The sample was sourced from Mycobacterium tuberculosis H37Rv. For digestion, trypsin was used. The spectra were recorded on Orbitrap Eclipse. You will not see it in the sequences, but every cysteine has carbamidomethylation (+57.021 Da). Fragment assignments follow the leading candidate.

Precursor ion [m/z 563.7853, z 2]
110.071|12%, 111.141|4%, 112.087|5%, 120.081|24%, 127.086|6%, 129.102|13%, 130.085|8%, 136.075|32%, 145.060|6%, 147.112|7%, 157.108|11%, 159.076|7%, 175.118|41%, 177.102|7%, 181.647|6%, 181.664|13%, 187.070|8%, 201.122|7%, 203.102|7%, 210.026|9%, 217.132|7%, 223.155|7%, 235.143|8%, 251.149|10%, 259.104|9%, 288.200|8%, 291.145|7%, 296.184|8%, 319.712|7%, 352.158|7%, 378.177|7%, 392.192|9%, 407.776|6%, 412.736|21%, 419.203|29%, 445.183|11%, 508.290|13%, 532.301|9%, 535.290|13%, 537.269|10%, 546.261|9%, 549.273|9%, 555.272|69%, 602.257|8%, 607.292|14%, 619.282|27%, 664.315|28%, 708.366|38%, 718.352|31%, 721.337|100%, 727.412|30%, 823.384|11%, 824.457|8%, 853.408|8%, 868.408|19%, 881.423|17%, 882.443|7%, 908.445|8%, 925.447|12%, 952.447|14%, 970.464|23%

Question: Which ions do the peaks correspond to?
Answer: 175.118: y1+ +R; 508.290: y4+ +VYA; 708.366: y6+ +AE; 823.384: y7+ +D; 970.464: y8+ +F; 419.203: b3+ +RFD; 619.282: b5+ +AE; 718.352: b6+ +V; 881.423: b7+ +Y; 952.447: b8+ +A; 157.108: y1-H2O+; 392.192: y3-NH3+; 602.257: b5-NH3+; 555.272: parent-NH3++; 159.076: internal-DA-CO; 187.070: internal-DA; 112.087: R-NH3 immonium; 120.081: F immonium; 136.075: Y immonium

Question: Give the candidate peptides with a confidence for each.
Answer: {"RFDAEVYAR": "99%"}

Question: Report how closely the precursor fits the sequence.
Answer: The computed m/z is 563.7856; the error is therefore -0.6 ppm.

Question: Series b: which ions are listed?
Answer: b3, b5, b6, b7 and b8.

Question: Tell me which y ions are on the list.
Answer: y1, y4, y6, y7 and y8.